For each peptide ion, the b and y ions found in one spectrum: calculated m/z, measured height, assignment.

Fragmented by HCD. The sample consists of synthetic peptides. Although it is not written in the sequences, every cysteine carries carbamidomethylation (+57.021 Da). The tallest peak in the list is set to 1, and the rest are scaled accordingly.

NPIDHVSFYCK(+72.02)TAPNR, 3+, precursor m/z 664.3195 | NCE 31
{"mz": 558.299, "int": 1.000} y5
{"mz": 386.215, "int": 0.791} y3
{"mz": 758.416, "int": 0.459} y6
{"mz": 457.252, "int": 0.425} y4
{"mz": 1073.505, "int": 0.224} b9
{"mz": 175.119, "int": 0.199} y1
{"mz": 910.442, "int": 0.164} b8
{"mz": 938.954, "int": 0.164} y15++
{"mz": 577.273, "int": 0.132} b5
{"mz": 676.341, "int": 0.129} b6
{"mz": 763.373, "int": 0.093} b7
{"mz": 382.190, "int": 0.075} b7++
{"mz": 289.162, "int": 0.071} y2
{"mz": 379.711, "int": 0.065} y6++
{"mz": 229.130, "int": 0.061} y4++
{"mz": 212.103, "int": 0.056} b2
{"mz": 455.725, "int": 0.041} b8++
{"mz": 338.674, "int": 0.030} b6++
{"mz": 193.611, "int": 0.026} y3++
{"mz": 833.886, "int": 0.015} y13++
{"mz": 707.843, "int": 0.005} y11++
{"mz": 1233.536, "int": 0.002} b10

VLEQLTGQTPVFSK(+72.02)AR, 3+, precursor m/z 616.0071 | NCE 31
{"mz": 680.373, "int": 1.000} y5
{"mz": 876.494, "int": 0.831} y7
{"mz": 438.751, "int": 0.409} y7++
{"mz": 533.304, "int": 0.387} y4
{"mz": 213.160, "int": 0.311} b2
{"mz": 779.441, "int": 0.245} y6
{"mz": 175.119, "int": 0.116} y1
{"mz": 446.272, "int": 0.108} y3
{"mz": 470.261, "int": 0.107} b4
{"mz": 583.345, "int": 0.089} b5
{"mz": 342.202, "int": 0.086} b3
{"mz": 977.541, "int": 0.081} y8
{"mz": 741.414, "int": 0.072} b7
{"mz": 970.520, "int": 0.070} b9
{"mz": 684.393, "int": 0.066} b6
{"mz": 246.156, "int": 0.059} y2
{"mz": 340.690, "int": 0.054} y5++
{"mz": 489.274, "int": 0.048} y8++
{"mz": 869.473, "int": 0.047} b8
{"mz": 553.304, "int": 0.034} y9++
{"mz": 267.156, "int": 0.018} y4++
{"mz": 1263.669, "int": 0.017} y11
{"mz": 1162.621, "int": 0.015} y10
{"mz": 632.338, "int": 0.008} y11++
{"mz": 390.224, "int": 0.006} y6++
{"mz": 1105.600, "int": 0.005} y9
{"mz": 1166.642, "int": 0.004} b11
{"mz": 1376.753, "int": 0.003} y12
{"mz": 1313.710, "int": 0.003} b12
{"mz": 817.431, "int": 0.002} y14++
{"mz": 688.880, "int": 0.002} y12++
{"mz": 223.640, "int": 0.001} y3++

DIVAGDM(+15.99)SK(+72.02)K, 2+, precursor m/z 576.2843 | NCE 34
{"mz": 229.118, "int": 1.000} b2
{"mz": 824.382, "int": 0.949} y7
{"mz": 753.345, "int": 0.742} y6
{"mz": 923.450, "int": 0.461} y8
{"mz": 328.187, "int": 0.279} b3
{"mz": 581.296, "int": 0.140} y4
{"mz": 434.261, "int": 0.126} y3
{"mz": 347.229, "int": 0.125} y2
{"mz": 412.695, "int": 0.082} y7++
{"mz": 147.113, "int": 0.079} y1
{"mz": 696.323, "int": 0.075} y5
{"mz": 462.229, "int": 0.040} y8++
{"mz": 399.224, "int": 0.028} b4
{"mz": 377.176, "int": 0.023} y6++
{"mz": 348.665, "int": 0.012} y5++
{"mz": 456.245, "int": 0.006} b5
{"mz": 571.272, "int": 0.004} b6

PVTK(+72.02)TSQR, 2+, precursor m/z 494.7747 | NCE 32
{"mz": 792.421, "int": 1.000} y6
{"mz": 891.489, "int": 0.375} y7
{"mz": 197.128, "int": 0.361} b2
{"mz": 491.257, "int": 0.322} y4
{"mz": 691.373, "int": 0.225} y5
{"mz": 175.119, "int": 0.146} y1
{"mz": 298.176, "int": 0.115} b3
{"mz": 390.210, "int": 0.079} y3
{"mz": 396.714, "int": 0.062} y6++
{"mz": 303.178, "int": 0.030} y2
{"mz": 446.248, "int": 0.026} y7++
{"mz": 498.292, "int": 0.013} b4
{"mz": 599.340, "int": 0.007} b5
{"mz": 346.190, "int": 0.006} y5++

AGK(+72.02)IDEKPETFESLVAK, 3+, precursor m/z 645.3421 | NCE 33
{"mz": 329.182, "int": 1.000} b3
{"mz": 1120.589, "int": 0.819} y10
{"mz": 803.422, "int": 0.277} y14++
{"mz": 218.150, "int": 0.232} y2
{"mz": 746.880, "int": 0.200} y13++
{"mz": 147.113, "int": 0.159} y1
{"mz": 894.493, "int": 0.138} y8
{"mz": 646.377, "int": 0.137} y6
{"mz": 624.845, "int": 0.130} y11++
{"mz": 560.798, "int": 0.121} y10++
{"mz": 793.445, "int": 0.099} y7
{"mz": 517.334, "int": 0.096} y5
{"mz": 689.367, "int": 0.093} y12++
{"mz": 317.218, "int": 0.083} y3
{"mz": 129.066, "int": 0.083} b2
{"mz": 1023.536, "int": 0.069} y9
{"mz": 931.991, "int": 0.048} y16++
{"mz": 442.266, "int": 0.047} b4
{"mz": 430.302, "int": 0.030} y4
{"mz": 1377.726, "int": 0.027} y12
{"mz": 557.293, "int": 0.021} b5
{"mz": 1141.573, "int": 0.021} b10
{"mz": 456.245, "int": 0.018} b8++
{"mz": 1248.683, "int": 0.017} y11
{"mz": 159.113, "int": 0.017} y3++
{"mz": 1492.753, "int": 0.015} y13
{"mz": 814.430, "int": 0.013} b7
{"mz": 1288.642, "int": 0.010} b11

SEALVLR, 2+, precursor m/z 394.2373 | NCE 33
{"mz": 571.393, "int": 1.000} y5
{"mz": 217.082, "int": 0.507} b2
{"mz": 175.119, "int": 0.505} y1
{"mz": 500.355, "int": 0.374} y4
{"mz": 387.271, "int": 0.342} y3
{"mz": 288.203, "int": 0.281} y2
{"mz": 288.119, "int": 0.112} b3
{"mz": 700.435, "int": 0.039} y6
{"mz": 250.681, "int": 0.012} y4++